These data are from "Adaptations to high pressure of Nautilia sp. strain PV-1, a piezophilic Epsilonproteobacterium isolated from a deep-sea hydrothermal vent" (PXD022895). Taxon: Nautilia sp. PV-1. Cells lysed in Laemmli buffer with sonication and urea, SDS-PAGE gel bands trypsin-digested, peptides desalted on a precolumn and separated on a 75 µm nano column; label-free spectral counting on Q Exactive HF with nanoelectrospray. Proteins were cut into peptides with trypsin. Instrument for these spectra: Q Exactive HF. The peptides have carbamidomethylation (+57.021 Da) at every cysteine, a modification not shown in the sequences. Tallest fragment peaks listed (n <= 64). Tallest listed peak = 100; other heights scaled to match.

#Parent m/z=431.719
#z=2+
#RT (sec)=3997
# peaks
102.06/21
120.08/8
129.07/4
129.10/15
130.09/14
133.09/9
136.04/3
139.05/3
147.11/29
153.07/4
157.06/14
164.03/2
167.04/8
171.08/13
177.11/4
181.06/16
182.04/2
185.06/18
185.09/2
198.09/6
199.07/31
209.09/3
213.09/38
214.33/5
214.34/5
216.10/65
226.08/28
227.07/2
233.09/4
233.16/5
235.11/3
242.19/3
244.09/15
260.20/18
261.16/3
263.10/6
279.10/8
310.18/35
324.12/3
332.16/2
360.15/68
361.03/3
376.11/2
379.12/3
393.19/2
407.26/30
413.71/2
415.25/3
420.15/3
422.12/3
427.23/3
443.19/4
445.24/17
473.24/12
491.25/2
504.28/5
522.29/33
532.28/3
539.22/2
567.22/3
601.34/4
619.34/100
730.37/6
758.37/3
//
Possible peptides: {"NEPDFLK": "99%"}
Calculated monoisotopic mass: 861.4232 Da; Intensity explained: 72%; Backbone bonds with an ion: 5 of 6; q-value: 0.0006; Residues whose order the peaks leave open: N1-E2
Fragment annotation: 102.06 imm E | 120.08 imm F | 129.10 y1-H2O | 130.09 y1-NH3 | 147.11 y1 | 185.09 internal-PD-CO | 213.09 internal-PD | 216.10 a2 | 226.08 b2-H2O | 227.07 b2-NH3 | 233.16 internal-FL-CO | 235.11 internal-DF-CO | 242.19 y2-H2O | 244.09 b2 | 260.20 y2 | 261.16 internal-FL | 263.10 internal-DF | 310.18 y5^2 | 324.12 b3-NH3 | 360.15 internal-PDF | 407.26 y3 | 473.24 internal-PDFL | 504.28 y4-H2O | 522.29 y4 | 601.34 y5-H2O | 619.34 y5 | 730.37 y6-H2O